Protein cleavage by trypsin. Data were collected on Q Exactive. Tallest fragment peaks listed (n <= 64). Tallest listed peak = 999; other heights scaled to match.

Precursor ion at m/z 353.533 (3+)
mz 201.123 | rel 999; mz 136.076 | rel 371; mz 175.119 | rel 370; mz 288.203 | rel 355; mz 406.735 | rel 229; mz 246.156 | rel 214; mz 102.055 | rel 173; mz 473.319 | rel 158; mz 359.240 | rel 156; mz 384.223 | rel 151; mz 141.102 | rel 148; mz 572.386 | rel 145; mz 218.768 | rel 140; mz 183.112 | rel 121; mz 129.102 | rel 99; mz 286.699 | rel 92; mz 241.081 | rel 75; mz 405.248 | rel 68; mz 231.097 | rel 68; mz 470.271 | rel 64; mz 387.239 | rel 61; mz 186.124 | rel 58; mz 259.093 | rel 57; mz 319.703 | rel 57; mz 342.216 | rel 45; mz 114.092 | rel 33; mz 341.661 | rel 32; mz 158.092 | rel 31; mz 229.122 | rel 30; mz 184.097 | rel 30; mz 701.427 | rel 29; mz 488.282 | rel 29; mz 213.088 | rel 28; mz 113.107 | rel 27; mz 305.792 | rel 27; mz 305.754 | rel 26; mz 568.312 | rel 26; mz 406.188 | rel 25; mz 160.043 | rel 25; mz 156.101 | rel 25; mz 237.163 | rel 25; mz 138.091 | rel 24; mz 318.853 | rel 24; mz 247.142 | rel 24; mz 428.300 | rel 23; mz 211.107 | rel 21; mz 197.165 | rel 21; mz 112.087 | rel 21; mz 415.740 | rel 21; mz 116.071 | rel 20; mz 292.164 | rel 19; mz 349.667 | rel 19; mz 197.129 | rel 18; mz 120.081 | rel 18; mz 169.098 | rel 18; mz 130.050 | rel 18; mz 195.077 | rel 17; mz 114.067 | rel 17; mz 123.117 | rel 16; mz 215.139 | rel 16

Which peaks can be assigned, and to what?
201.123: a2
175.119: y1
288.203: y2
406.735: y6-18^2+
102.055: a1
473.319: y3
342.216: y5-18^2+
158.092: y1-17
701.427: y5
237.163: y3^2+
211.107: b2-18
112.087: imm. R-17
415.740: y6^2+

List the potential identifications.
EVEDLK[Carbamidomethyl]LR
Assignment confidence: fairly confident

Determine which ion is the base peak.
It is a2 at m/z 201.123: the first 2 residues (EV), charge 1+, minus CO.

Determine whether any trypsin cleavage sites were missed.
No, none.

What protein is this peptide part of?
Tax1-binding protein 1 (TAX1BP1, Q86VP1), residues 434 to 441.